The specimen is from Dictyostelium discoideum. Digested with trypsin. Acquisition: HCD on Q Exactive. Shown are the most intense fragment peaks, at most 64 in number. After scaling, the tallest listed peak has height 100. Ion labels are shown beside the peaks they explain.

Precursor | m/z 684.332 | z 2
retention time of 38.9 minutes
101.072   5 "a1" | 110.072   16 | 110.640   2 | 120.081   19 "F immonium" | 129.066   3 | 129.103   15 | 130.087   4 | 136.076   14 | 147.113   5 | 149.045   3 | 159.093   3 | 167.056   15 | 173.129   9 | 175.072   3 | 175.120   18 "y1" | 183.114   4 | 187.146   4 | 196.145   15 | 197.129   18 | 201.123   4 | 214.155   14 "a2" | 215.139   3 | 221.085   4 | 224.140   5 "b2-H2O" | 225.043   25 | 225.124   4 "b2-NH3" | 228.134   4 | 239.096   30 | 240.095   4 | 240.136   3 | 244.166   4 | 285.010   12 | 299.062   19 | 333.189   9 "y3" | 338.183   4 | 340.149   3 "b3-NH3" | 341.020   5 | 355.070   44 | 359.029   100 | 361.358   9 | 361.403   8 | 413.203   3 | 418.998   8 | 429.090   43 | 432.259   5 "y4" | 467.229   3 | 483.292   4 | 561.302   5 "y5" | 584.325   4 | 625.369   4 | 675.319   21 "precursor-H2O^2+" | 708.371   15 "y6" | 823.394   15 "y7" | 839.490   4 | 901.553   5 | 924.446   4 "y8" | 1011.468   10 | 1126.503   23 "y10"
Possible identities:
1) QLDSTDFEVSAR [0.99]
Chemical formula: C57H90N16O23
Monoisotopic mass: 1366.6365 Da
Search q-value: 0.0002
Protein: Eukaryotic translation initiation factor 3 subunit I (eif3I, Q54MT0)